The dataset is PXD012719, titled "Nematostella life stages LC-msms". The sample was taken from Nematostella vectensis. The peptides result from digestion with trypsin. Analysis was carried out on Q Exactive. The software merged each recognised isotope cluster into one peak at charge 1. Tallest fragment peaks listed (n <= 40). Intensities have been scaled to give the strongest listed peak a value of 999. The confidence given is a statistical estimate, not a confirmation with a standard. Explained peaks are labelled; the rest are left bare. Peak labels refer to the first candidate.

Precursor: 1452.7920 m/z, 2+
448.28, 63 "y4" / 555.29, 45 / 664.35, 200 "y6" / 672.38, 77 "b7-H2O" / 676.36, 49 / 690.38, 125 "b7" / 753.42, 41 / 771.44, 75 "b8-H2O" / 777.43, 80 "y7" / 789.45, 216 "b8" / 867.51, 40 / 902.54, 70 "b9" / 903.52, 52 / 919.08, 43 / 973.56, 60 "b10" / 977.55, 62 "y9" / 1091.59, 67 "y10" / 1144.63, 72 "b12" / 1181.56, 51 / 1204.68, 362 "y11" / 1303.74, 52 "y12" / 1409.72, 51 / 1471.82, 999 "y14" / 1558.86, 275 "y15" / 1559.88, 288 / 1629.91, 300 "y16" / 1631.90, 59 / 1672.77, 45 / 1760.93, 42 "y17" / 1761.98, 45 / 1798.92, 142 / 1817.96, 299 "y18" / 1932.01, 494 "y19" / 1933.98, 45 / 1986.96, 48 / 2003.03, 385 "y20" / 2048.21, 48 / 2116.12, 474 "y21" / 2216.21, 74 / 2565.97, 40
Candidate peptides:
#1 LAFTTGVVLANGMASPAVLNSLLSESLTK - 99%
Modified residues: none | Chemical formula: C129H218N32O41S | Calculated monoisotopic mass: 2903.5678 Da | Matched intensity: 80% | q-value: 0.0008 | Source protein: W2 domain-containing protein (NEMVEDRAFT_v1g241916, A7S047) | Location: 157-185 | Organism: Nematostella vectensis | Order not fixed by the main ion series: L1-V7, P16-A17, S21-L22, S24-E25, S26-K29